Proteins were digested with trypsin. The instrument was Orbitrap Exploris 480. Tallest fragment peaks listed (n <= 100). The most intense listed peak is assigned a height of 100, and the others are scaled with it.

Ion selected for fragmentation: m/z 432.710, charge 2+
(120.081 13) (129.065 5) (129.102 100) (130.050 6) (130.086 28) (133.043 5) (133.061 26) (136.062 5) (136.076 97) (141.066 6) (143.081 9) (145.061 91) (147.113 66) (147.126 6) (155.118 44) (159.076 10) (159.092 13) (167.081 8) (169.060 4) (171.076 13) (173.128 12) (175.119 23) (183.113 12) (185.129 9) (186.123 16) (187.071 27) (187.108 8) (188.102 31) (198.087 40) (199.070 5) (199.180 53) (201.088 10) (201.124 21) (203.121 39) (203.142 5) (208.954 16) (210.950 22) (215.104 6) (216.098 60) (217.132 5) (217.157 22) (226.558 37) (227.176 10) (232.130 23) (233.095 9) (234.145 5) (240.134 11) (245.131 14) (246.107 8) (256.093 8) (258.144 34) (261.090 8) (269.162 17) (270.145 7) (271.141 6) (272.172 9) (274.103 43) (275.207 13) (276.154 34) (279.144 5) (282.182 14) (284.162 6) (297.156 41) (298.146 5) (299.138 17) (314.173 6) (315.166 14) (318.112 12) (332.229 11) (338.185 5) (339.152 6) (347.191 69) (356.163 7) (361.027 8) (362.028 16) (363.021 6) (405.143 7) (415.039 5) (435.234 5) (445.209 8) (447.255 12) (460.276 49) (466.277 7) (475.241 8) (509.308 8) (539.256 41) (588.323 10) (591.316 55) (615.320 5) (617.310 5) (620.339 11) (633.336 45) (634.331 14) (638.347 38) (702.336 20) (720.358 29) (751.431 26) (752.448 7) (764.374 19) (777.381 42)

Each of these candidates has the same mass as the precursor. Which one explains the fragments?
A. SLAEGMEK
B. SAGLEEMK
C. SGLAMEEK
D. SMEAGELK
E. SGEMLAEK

Answer: E
Matches among the b and y ions: 4 for A, 4 for B, 6 for C, 2 for D and 10 for E.

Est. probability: 0.99
Ions assigned:
147.11  y1+
276.15  y2+
347.19  y3+
460.28  y4+
591.32  y5+
720.36  y6+
777.38  y7+
145.06  b2+
274.10  b3+
405.14  b4+
129.10  y1-H2O+
130.09  y1-NH3+
258.14  y2-H2O+
256.09  b3-H2O+
246.11  a3+
318.11  int. GEM
445.21  int. EMLA